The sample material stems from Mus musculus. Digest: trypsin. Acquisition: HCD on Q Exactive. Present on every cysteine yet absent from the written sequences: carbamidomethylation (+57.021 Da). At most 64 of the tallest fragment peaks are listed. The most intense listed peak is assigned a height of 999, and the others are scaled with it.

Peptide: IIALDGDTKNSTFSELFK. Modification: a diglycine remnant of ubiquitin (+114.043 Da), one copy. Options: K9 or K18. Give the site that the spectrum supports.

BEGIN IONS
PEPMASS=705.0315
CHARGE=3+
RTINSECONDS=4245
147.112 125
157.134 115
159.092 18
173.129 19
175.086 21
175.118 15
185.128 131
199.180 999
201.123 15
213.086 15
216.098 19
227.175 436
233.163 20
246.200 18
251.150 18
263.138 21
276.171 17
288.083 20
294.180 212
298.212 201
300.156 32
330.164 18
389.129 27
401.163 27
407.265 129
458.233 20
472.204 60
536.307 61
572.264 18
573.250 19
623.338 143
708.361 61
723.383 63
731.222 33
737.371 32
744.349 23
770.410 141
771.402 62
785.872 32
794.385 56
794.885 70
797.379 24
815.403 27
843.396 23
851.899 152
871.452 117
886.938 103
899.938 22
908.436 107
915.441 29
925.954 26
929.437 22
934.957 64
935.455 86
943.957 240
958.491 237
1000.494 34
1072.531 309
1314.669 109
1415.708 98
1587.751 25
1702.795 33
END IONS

The peptide is IIALDGDTK[GG]NSTFSELFK, with the modification on K9. There is a fit between y2 at 294.180, y5 at 623.338 and y8 at 958.491 and K9, and none between y2 at 294.180, y5 at 623.338 and y8 at 958.491 and K18.

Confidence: 99%
Peak identities: y1 at 147.11 | internal IA-CO at 157.13 | internal IA at 185.13 | a2 at 199.18 | b2 at 227.18 | y2-H2O at 276.17 | internal DGD at 288.08 | y2 at 294.18 | b3 at 298.21 | internal ALD at 300.16 | internal SEL at 330.16 | internal DGDT at 389.13 | internal LDGD at 401.16 | y3 at 407.27 | internal TK[GG]N at 458.23 | y4 at 536.31 | y5 at 623.34 | y11 2+ at 708.36 | b13-NH3 2+ at 737.37 | y6 at 770.41 | y13-NH3 2+ at 785.87 | y13 2+ at 794.39 | y13 2+ iso1 at 794.89 | y14 2+ at 851.90 | y7 at 871.45 | y15 2+ at 908.44 | y16-H2O 2+ at 934.96 | y16-NH3 2+ at 935.46 | y16 2+ at 943.96 | y8 at 958.49 | y17 2+ at 1000.49 | y9 at 1072.53 | y10 at 1314.67 | y11 at 1415.71 | y13 at 1587.75 | y14 at 1702.80